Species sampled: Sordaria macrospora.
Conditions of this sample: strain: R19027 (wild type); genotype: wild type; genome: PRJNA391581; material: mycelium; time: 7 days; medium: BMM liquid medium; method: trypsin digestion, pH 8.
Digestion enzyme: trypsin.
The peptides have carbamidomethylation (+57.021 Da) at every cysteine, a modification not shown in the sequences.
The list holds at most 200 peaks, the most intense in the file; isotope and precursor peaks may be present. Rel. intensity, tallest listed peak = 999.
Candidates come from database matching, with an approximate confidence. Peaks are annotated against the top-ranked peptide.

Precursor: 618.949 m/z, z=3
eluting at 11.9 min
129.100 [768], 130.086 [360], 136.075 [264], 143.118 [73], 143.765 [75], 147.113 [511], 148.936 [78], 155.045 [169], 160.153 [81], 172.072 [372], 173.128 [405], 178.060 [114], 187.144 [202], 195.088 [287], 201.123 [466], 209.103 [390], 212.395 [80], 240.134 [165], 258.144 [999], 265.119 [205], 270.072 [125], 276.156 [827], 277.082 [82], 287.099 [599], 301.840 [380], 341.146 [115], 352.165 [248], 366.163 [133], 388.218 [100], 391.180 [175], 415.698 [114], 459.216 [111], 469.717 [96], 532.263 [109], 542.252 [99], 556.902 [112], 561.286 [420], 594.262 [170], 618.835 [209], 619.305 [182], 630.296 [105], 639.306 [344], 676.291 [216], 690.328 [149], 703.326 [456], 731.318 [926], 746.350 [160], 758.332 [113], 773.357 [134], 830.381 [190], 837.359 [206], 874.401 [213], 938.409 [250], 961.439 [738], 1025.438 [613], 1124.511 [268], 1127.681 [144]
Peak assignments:
147.113  y1
276.156  y2
391.180  y3
561.286  y5
690.328  y6
837.359  y7
938.409  y8
469.717  y8(2+)
1025.438  y9
1124.511  y10
172.072  b2
287.099  b3
594.262  b6
731.318  b7
366.163  b7(2+)
830.381  b8
415.698  b8(2+)
459.216  b9(2+)
676.291  b13(2+)
129.100  y1-H2O
130.086  y1-NH3
258.144  y2-H2O
961.439  y9-CH4SO
155.045  b2-NH3
270.072  b3-NH3
703.326  a7
209.103  HA internal
277.082  M(ox)E internal
Best candidate: GNDVHAHVSTM(ox)EGIDEK [confident, 99%]
Monoisotopic mass: 1853.8214 Da
Intensity explained: 66%
Cleavages seen: 13 of 16
Residues the ladder does not order: G1-N2, V4-A6